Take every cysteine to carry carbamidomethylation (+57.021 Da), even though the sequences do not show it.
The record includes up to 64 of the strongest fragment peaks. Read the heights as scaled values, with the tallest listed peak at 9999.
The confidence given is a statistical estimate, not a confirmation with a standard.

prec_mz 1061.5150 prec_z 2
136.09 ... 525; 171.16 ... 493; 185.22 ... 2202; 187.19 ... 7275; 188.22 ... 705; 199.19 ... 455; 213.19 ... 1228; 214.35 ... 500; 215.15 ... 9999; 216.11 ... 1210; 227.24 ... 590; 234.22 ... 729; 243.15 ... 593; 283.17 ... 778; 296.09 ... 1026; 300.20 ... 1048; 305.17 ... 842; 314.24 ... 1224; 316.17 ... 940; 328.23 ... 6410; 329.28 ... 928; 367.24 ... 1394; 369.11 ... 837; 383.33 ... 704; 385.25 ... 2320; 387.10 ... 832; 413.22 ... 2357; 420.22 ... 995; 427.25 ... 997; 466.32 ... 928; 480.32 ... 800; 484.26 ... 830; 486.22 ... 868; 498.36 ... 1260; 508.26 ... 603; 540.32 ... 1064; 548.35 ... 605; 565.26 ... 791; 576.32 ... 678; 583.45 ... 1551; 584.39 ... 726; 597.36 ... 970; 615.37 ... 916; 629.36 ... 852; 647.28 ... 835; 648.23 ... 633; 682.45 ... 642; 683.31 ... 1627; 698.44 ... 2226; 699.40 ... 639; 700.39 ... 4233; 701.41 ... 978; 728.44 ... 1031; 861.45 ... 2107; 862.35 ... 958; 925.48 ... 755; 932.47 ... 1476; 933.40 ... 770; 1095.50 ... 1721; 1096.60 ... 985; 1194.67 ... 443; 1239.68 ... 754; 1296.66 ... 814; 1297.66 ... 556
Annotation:
215.15,b2
187.19,a2
328.23,b3
698.44,y6
861.45,y7
1095.50,y9
583.45,y5
932.47,y8
300.20,a3
427.25,b4
420.22,y4
1096.60,y9 M+1
597.36,b6-18
862.35,y7 M+1
615.37,b6
305.17,y3
565.26,y5-18
933.40,y8 M+1
234.22,y2
584.39,y5 M+1
699.40,y6 M+1
548.35,y9^2
136.09,imm. Y
1194.67,y10
Call: TILVSTPSEVYAYDYDASK
Reliability: 0.99
Calculated mass: 2121.0154 Da
Bond coverage: 13 of 18
Protein match: Pyrroloquinoline quinone-dependent pyranose dehydrogenase beta-propeller domain-containing protein (FOXG_13063, A0A0J9VTP9)
Position in protein: 109-127
Observed mass: 2121.015 Da
Stretches of unproven order: T1-I2, S5-T6, P7-E9, S18-K19

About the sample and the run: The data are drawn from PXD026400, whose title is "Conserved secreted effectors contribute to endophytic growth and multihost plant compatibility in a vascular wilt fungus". Sample from Fusarium oxysporum f. sp. lycopersici 4287. Proteins were proteolysed with trypsin. Analysis was carried out on LTQ Orbitrap Elite. The fragment scans are low resolution (about ±0.5 m/z).